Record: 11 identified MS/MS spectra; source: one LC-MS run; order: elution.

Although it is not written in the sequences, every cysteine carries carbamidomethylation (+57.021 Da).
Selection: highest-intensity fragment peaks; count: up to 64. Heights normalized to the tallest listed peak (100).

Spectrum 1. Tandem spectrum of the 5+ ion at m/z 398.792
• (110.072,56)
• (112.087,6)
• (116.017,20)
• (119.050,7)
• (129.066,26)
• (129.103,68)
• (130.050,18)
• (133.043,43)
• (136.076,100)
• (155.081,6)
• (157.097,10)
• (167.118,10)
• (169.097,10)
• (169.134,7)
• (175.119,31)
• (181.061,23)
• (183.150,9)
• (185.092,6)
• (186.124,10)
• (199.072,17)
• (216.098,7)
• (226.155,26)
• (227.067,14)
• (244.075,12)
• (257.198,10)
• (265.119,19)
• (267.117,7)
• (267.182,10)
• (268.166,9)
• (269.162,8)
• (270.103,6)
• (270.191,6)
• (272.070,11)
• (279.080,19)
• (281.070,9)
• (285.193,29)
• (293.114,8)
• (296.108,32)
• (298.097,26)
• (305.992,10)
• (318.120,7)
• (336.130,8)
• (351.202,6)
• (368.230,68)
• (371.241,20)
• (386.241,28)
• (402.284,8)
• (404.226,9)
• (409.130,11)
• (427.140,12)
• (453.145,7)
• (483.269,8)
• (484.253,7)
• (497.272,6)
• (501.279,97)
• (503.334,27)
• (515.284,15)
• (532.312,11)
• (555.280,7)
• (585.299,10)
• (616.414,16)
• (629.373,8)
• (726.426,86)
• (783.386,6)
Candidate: KGVTECYECHPKPTQR
Assignment confidence: very high
Next best: -
Mods: only the fixed ones
Theoretical neutral mass: 1988.9197 Da
Bond coverage: 9 of 15
Protein's organism: Homo sapiens
Explained peaks: 110.072 -> H immonium; 112.087 -> R-NH3 immonium; 129.103 -> internal GV-CO; 133.043 -> C(cam) immonium; 136.076 -> Y immonium; 157.097 -> internal GV; 169.097 -> b2-NH3; 175.119 -> y1; 186.124 -> b2; 226.155 -> internal PK; 257.198 -> a3; 265.119 -> internal YE-CO; 267.182 -> b3-H2O; 268.166 -> b3-NH3; 270.103 -> internal CH-CO; 285.193 -> b3; 293.114 -> internal YE; 298.097 -> internal CH; 368.230 -> b4-H2O; 386.241 -> b4; 404.226 -> y3; 409.130 -> internal ECH-H2O; 427.140 -> internal ECH; 453.145 -> internal ECY; 483.269 -> y4-H2O; 484.253 -> y4-NH3; 497.272 -> b5-H2O; 501.279 -> y4; 515.284 -> b5; 629.373 -> y5; 726.426 -> y6

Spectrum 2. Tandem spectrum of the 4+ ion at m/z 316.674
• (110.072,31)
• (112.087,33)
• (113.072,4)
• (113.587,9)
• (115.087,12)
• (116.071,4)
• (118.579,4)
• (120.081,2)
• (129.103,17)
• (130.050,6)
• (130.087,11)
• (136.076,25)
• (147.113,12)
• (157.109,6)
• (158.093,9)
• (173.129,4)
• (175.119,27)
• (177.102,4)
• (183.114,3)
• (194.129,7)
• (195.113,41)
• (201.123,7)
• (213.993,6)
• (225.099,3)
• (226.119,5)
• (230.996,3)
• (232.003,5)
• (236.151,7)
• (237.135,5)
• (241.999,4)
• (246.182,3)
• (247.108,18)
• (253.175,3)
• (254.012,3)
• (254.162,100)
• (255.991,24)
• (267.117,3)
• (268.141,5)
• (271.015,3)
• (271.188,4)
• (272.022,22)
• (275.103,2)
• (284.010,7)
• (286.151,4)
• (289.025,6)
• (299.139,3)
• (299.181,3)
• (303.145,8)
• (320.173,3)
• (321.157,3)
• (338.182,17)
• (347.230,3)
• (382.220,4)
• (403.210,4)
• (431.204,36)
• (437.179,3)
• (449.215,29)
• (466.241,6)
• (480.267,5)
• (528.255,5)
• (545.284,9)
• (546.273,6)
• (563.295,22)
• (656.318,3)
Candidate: RPQYRPQYR
Assignment confidence: very high
Next best: -
Mods: none
Theoretical neutral mass: 1262.6632 Da
Bond coverage: 7 of 8
Protein's organism: Homo sapiens
Explained peaks: 112.087 -> R-NH3 immonium; 118.579 -> b2-H2O²⁺; 136.076 -> Y immonium; 157.109 -> y1-H2O; 158.093 -> y1-NH3; 175.119 -> y1; 226.119 -> internal PQ; 236.151 -> b2-H2O; 237.135 -> b2-NH3; 254.162 -> b2; 320.173 -> y2-H2O; 321.157 -> y2-NH3; 338.182 -> y2; 382.220 -> b3; 449.215 -> y3-NH3; 466.241 -> y3; 528.255 -> b4-NH3; 545.284 -> b4; 546.273 -> y4-NH3; 563.295 -> y4

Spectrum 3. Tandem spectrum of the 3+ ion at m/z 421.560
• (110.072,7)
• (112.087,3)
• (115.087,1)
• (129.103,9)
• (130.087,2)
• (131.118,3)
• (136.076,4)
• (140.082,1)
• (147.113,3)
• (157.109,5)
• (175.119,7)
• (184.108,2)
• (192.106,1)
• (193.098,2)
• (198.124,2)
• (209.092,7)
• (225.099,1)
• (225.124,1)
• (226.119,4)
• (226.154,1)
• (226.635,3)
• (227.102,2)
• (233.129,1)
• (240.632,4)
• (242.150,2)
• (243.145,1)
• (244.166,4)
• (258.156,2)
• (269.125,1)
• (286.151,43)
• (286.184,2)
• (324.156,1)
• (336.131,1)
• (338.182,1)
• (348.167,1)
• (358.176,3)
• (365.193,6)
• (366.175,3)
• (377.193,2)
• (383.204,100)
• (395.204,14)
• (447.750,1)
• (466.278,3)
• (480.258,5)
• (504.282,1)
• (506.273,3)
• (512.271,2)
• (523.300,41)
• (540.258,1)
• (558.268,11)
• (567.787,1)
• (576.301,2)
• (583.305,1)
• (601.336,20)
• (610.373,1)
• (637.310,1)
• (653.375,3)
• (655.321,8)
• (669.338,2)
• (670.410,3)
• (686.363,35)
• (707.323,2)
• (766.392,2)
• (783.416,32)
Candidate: REPPPYGYRK
Assignment confidence: very high
Next best: -
Mods: none
Theoretical neutral mass: 1261.6568 Da
Bond coverage: 7 of 9
Protein's organism: Homo sapiens
Explained peaks: 112.087 -> R-NH3 immonium; 129.103 -> y1-H2O; 130.087 -> y1-NH3; 136.076 -> Y immonium; 147.113 -> y1; 192.106 -> b3²⁺; 209.092 -> internal EP-H2O; 227.102 -> internal EP; 240.632 -> b4²⁺; 258.156 -> a2; 269.125 -> b2-NH3; 286.151 -> b2; 286.184 -> y2-NH3; 324.156 -> internal EPP; 358.176 -> internal PPY; 365.193 -> b3-H2O; 366.175 -> b3-NH3; 377.193 -> internal GYR; 383.204 -> b3; 466.278 -> y3; 480.258 -> b4; 506.273 -> y4-NH3; 523.300 -> y4; 540.258 -> internal YGYR; 637.310 -> internal PYGYR; 669.338 -> y5-NH3; 686.363 -> y5; 766.392 -> y6-NH3; 783.416 -> y6

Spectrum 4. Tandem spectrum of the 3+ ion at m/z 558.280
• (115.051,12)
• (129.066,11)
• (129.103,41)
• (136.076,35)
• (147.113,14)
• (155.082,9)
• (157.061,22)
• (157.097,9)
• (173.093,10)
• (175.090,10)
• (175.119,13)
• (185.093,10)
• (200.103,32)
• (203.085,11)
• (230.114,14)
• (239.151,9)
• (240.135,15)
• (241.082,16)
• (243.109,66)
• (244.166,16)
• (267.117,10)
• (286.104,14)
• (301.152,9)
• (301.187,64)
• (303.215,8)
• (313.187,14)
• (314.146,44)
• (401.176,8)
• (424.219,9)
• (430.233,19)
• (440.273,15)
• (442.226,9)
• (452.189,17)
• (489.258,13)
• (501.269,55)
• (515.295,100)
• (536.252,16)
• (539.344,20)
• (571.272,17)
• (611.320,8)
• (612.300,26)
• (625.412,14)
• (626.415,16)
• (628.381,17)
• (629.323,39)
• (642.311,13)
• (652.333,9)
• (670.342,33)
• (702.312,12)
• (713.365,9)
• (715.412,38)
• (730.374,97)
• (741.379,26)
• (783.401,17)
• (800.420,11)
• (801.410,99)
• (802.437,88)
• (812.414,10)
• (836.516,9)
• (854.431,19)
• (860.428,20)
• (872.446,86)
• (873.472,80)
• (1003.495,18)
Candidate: PSKEEVMAATQAEGPK
Assignment confidence: very high
Next best: -
Mods: none
Theoretical neutral mass: 1671.8138 Da
Bond coverage: 14 of 15
Protein's organism: Homo sapiens
Explained peaks: 129.103 -> y1-H2O; 147.113 -> y1; 155.082 -> internal GP; 157.097 -> b3²⁺; 173.093 -> internal AT; 175.090 -> internal MA-CO; 185.093 -> b2; 200.103 -> internal QA; 203.085 -> internal MA; 230.114 -> internal TQ; 244.166 -> y2; 301.152 -> internal ATQ; 301.187 -> y3; 313.187 -> b3; 424.219 -> b4-H2O; 430.233 -> y4; 442.226 -> b4; 501.269 -> y5; 571.272 -> b5; 611.320 -> y6-H2O; 612.300 -> y6-NH3; 629.323 -> y6; 652.333 -> b6-H2O; 670.342 -> b6; 730.374 -> y7; 783.401 -> y8-H2O; 801.410 -> y8; 854.431 -> y9-H2O; 872.446 -> y9; 1003.495 -> y10

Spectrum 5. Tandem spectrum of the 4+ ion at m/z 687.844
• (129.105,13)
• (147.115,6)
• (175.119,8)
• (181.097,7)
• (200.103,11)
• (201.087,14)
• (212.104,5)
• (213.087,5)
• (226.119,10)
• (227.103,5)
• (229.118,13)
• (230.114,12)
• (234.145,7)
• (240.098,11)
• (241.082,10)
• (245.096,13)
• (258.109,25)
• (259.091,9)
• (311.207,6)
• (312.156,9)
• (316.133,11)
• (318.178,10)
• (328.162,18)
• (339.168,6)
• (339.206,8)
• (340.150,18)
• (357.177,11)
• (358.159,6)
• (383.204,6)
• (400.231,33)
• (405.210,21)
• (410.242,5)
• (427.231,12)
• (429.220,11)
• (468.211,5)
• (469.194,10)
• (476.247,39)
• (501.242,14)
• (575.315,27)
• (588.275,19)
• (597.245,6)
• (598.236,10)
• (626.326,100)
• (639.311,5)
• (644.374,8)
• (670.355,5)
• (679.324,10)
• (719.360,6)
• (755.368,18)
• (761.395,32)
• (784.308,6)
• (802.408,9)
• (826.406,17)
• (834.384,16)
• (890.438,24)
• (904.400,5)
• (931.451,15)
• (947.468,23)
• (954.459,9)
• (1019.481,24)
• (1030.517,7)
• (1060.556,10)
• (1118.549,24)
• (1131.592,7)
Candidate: LGPASAADTGSEAKPGALAEGAAEPEPQR
Assignment confidence: high
Next best: -
Mods: none
Theoretical neutral mass: 2747.3362 Da
Bond coverage: 7 of 28
Protein's organism: Homo sapiens
Explained peaks: 175.119 -> y1; 200.103 -> internal GAA; 212.104 -> internal ASA-H2O; 226.119 -> internal GPA; 230.114 -> internal ASA; 258.109 -> internal AAD; 311.207 -> a4; 339.206 -> b4; 383.204 -> y3-NH3; 400.231 -> y3; 410.242 -> internal PGALA; 626.326 -> y5; 755.368 -> y6; 802.408 -> y16-NH3²⁺; 826.406 -> y7; 954.459 -> y9

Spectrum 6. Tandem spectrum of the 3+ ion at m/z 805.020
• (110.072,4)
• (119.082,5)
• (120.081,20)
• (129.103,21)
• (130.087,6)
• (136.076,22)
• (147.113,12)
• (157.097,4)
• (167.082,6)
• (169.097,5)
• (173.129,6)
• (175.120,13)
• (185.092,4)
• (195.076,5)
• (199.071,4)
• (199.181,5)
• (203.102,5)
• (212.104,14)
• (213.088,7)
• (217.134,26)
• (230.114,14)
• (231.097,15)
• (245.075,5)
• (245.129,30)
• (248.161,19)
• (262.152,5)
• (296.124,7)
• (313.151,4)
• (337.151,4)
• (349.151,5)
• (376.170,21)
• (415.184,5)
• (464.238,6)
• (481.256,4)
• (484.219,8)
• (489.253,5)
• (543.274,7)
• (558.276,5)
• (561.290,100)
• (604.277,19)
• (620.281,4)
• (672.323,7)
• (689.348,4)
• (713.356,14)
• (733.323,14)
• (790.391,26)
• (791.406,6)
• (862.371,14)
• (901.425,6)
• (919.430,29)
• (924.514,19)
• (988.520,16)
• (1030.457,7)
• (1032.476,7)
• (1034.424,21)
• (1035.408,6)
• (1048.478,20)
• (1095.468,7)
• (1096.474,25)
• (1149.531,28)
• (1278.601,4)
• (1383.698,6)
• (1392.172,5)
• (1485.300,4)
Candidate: PFMLDEEGDTQTEETQPSETK selected as M+1
Assignment confidence: high
Next best: -
Mods: none
Theoretical neutral mass: 2411.0322 Da
Bond coverage: 16 of 20
Protein's organism: Homo sapiens
Explained peaks: 120.081 -> F immonium; 129.103 -> y1-H2O; 130.087 -> y1-NH3; 147.113 -> y1; 157.097 -> internal PS-CO; 167.082 -> internal PS-H2O; 185.092 -> internal PS; 203.102 -> internal TE-CO; 212.104 -> internal TQ-H2O; 213.088 -> internal TE-H2O; 217.134 -> a2; 230.114 -> internal TQ; 231.097 -> internal TE; 245.075 -> internal DE; 245.129 -> b2; 248.161 -> y2; 313.151 -> internal QPS; 376.170 -> b3; 415.184 -> internal PSET; 464.238 -> y4; 489.253 -> b4; 543.274 -> y5-H2O; 561.290 -> y5; 604.277 -> b5; 672.323 -> y6-NH3; 689.348 -> y6; 733.323 -> b6; 790.391 -> y7; 862.371 -> b7; 901.425 -> y8-H2O; 919.430 -> y8; 1030.457 -> y9-H2O; 1034.424 -> b9; 1048.478 -> y9; 1149.531 -> y10

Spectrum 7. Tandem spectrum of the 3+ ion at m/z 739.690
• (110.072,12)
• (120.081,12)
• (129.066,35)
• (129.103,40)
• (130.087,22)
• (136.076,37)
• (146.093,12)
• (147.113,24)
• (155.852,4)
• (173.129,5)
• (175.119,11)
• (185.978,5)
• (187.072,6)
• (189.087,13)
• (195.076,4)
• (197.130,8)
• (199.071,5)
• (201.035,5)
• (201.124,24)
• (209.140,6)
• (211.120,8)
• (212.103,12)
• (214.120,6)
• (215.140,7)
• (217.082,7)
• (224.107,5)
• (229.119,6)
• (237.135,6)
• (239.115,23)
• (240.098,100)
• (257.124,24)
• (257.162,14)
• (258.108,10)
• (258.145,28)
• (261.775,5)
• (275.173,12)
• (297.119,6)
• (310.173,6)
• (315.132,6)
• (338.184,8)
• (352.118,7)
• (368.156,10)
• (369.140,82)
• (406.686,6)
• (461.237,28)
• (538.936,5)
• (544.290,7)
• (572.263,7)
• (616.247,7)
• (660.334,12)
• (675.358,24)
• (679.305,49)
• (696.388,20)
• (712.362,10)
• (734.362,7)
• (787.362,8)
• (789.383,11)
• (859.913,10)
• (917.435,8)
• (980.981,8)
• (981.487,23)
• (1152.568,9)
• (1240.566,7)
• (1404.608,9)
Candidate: QQELSALRQDMQEAQGEQK
Assignment confidence: high
Next best: -
Mods: none
Theoretical neutral mass: 2216.0492 Da
Bond coverage: 8 of 18
Protein's organism: Homo sapiens
Explained peaks: 129.103 -> y1-H2O; 130.087 -> y1-NH3; 147.113 -> y1; 173.129 -> internal LS-CO; 187.072 -> internal GE; 201.124 -> internal LS; 239.115 -> b2-H2O; 240.098 -> b2-NH3; 257.124 -> b2; 257.162 -> y2-H2O; 258.108 -> internal QE; 258.145 -> y2-NH3; 275.173 -> y2; 297.119 -> internal QGE-H2O; 315.132 -> internal QGE; 368.156 -> b3-H2O; 369.140 -> b3-NH3; 461.237 -> y4; 572.263 -> y5-NH3; 660.334 -> y6; 789.383 -> y7; 859.913 -> y15²⁺; 917.435 -> y8; 980.981 -> y17²⁺; 1152.568 -> b10-NH3

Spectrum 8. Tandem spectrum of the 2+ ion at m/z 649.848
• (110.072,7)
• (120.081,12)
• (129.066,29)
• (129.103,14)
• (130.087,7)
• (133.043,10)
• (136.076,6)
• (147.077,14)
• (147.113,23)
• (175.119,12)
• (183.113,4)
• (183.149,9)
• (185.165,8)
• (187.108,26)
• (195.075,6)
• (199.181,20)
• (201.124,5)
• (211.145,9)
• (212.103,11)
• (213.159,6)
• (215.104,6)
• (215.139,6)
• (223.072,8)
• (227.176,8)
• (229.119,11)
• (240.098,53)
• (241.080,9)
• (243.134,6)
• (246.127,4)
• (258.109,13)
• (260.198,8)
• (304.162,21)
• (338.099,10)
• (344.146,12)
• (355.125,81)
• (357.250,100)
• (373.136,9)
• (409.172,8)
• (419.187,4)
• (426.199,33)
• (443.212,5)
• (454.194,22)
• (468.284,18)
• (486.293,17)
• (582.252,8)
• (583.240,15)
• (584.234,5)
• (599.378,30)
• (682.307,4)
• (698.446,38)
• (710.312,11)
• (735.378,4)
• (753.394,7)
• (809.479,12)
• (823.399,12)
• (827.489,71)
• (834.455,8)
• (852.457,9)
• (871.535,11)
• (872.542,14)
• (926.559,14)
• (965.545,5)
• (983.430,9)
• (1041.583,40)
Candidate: EQDVEVLEPLK
Assignment confidence: very high
Next best: -
Mods: none
Theoretical neutral mass: 1297.6765 Da
Bond coverage: 9 of 10
Protein's organism: Homo sapiens
Explained peaks: 129.103 -> y1-H2O; 130.087 -> y1-NH3; 147.113 -> y1; 183.149 -> internal PL-CO; 185.165 -> internal VL-CO; 187.108 -> internal DV-CO; 201.124 -> internal VE-CO; 211.145 -> internal PL; 213.159 -> internal VL; 215.104 -> internal DV; 215.139 -> internal LE-CO; 229.119 -> internal VE; 240.098 -> b2-H2O; 241.080 -> b2-NH3; 243.134 -> internal LE; 258.109 -> b2; 260.198 -> y2; 344.146 -> internal DVE; 355.125 -> b3-H2O; 357.250 -> y3; 373.136 -> b3; 443.212 -> internal DVEV; 454.194 -> b4-H2O; 468.284 -> y4-H2O; 486.293 -> y4; 583.240 -> b5-H2O; 599.378 -> y5; 682.307 -> b6-H2O; 698.446 -> y6; 809.479 -> y7-H2O; 827.489 -> y7; 926.559 -> y8; 1041.583 -> y9

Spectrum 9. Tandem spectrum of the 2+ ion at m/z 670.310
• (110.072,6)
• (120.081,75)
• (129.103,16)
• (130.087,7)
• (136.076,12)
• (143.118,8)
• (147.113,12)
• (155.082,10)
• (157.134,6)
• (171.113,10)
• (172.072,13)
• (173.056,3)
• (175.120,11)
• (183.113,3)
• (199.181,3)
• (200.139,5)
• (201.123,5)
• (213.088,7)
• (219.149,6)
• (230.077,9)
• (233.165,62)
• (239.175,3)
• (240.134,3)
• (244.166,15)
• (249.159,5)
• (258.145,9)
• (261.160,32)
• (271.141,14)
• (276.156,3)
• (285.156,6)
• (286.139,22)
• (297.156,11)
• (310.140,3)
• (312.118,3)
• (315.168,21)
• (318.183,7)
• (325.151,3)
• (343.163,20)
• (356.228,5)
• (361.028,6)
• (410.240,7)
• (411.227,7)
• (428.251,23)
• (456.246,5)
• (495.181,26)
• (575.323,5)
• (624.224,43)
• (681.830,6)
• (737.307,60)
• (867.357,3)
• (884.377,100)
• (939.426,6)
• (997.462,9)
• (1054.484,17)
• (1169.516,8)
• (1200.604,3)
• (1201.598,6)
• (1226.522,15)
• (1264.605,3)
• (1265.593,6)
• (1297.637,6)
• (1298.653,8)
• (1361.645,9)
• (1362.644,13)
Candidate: LGDGLFLQ(deam)CCR
Assignment confidence: very high
Next best: -
Mods: deamidation on Q8
Theoretical neutral mass: 1338.6060 Da
Bond coverage: 9 of 10
Protein's organism: Homo sapiens
Explained peaks: 120.081 -> F immonium; 143.118 -> a2; 171.113 -> b2; 173.056 -> internal GD; 175.120 -> y1; 230.077 -> internal GDG; 233.165 -> internal LF-CO; 258.145 -> a3; 261.160 -> internal LF; 286.139 -> b3; 315.168 -> a4; 318.183 -> internal GLF; 325.151 -> b4-H2O; 343.163 -> b4; 428.251 -> a5; 456.246 -> b5; 495.181 -> y3; 624.224 -> y4; 737.307 -> y5; 867.357 -> y6-NH3; 884.377 -> y6; 997.462 -> y7; 1054.484 -> y8; 1169.516 -> y9; 1226.522 -> y10

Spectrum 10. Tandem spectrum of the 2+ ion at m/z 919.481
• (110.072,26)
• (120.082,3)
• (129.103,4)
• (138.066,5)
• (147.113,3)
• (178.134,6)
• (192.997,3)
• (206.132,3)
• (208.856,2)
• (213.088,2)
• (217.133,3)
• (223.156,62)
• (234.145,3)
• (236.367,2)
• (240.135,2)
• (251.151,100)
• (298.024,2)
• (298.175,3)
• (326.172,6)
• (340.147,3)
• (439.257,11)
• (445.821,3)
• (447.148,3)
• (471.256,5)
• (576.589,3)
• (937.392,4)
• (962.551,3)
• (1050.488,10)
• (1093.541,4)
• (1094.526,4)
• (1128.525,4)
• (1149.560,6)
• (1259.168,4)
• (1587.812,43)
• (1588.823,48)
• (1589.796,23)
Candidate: HLPDILVINCEVNSSK
Assignment confidence: high
Next best: -
Mods: only the fixed ones
Theoretical neutral mass: 1836.9404 Da
Bond coverage: 5 of 15
Protein's organism: Homo sapiens
Explained peaks: 110.072 -> H immonium; 129.103 -> y1-H2O; 147.113 -> y1; 213.088 -> internal PD; 223.156 -> a2; 234.145 -> y2; 251.151 -> b2; 326.172 -> internal LPD; 439.257 -> internal LPDI; 1050.488 -> y9; 1149.560 -> y10; 1587.812 -> y14; 1588.823 -> y14 isotope

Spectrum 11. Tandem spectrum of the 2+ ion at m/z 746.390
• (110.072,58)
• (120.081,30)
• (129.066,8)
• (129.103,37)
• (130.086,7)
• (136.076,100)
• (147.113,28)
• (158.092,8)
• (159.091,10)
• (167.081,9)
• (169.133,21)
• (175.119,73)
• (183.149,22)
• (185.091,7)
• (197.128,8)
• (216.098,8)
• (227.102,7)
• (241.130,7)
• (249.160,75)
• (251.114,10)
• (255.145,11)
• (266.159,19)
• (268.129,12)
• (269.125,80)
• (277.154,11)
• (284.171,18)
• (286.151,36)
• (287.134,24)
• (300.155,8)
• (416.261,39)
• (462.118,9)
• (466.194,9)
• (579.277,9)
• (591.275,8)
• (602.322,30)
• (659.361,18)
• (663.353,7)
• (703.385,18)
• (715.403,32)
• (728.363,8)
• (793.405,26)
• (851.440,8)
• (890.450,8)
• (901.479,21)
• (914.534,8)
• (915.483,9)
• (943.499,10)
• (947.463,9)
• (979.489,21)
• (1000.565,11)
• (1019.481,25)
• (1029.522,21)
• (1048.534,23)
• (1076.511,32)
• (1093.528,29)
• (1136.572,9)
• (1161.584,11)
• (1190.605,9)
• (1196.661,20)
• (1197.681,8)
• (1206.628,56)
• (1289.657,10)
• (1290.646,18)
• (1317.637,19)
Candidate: ERASFWLGELQR
Assignment confidence: very high
Next best: -
Mods: none
Theoretical neutral mass: 1490.7630 Da
Bond coverage: 7 of 11
Protein's organism: Homo sapiens
Explained peaks: 120.081 -> F immonium; 158.092 -> y1-NH3; 159.091 -> W immonium; 175.119 -> y1; 269.125 -> b2-NH3; 286.151 -> b2; 300.155 -> internal LGE; 416.261 -> y3; 602.322 -> y5; 715.403 -> y6; 890.450 -> b7; 901.479 -> y7; 947.463 -> b8; 1076.511 -> b9; 1206.628 -> y10; 1289.657 -> a11; 1317.637 -> b11

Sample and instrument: Organism(s): Homo sapiens. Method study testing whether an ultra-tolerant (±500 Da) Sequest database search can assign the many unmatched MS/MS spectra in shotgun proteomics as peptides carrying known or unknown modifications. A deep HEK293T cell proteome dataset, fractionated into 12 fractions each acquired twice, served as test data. Conditions of this sample: strain: HEK293T; material: cells; method: Q Exactive, data-dependent MS/MS. The sample was digested using trypsin. Fragmentation was done with HCD.